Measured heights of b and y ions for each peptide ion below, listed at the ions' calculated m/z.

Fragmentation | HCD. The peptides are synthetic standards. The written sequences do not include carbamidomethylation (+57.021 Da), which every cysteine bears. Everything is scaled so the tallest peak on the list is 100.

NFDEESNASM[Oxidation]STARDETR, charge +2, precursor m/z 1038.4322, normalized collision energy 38
175.119 38 y1
262.119 24 b2
276.167 100 y2
377.146 21 b3
405.209 59 y3
506.188 10 b4
520.236 14 y4
635.231 4 b5
722.263 3 b6
747.374 5 y6
848.422 3 y7
850.363 4 y15²⁺
907.343 8 b8

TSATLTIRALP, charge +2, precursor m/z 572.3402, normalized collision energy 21
116.071 57 y1
458.267 56 b9²⁺
514.809 38 b10²⁺
670.425 38 y6
783.509 19 y7
915.526 38 b9
955.594 27 y9
1028.610 100 b10

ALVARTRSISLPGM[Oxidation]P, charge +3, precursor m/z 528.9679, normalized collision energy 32
116.071 33 y1
185.128 1 b2
263.106 1 y2
284.197 1 b3
320.127 1 y3
384.746 1 b7²⁺
417.180 1 y4
428.262 1 b8²⁺
484.804 1 b9²⁺
511.335 1 b5
528.320 3 b10²⁺
584.862 24 b11²⁺
612.383 1 b6
633.388 2 b12²⁺
661.899 100 b13²⁺
700.888 1 y13²⁺
735.417 32 b14²⁺

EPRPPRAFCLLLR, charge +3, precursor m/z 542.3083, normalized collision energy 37
175.119 48 y1
288.203 7 y2
367.209 3 b6²⁺
383.204 4 b3
401.287 11 y3
514.371 13 y4
524.808 3 y8²⁺
556.277 4 b9²⁺
573.334 18 y9²⁺
612.819 7 b10²⁺
621.861 100 y10²⁺
669.361 10 b11²⁺
674.402 19 y5
821.470 9 y6
892.507 11 y7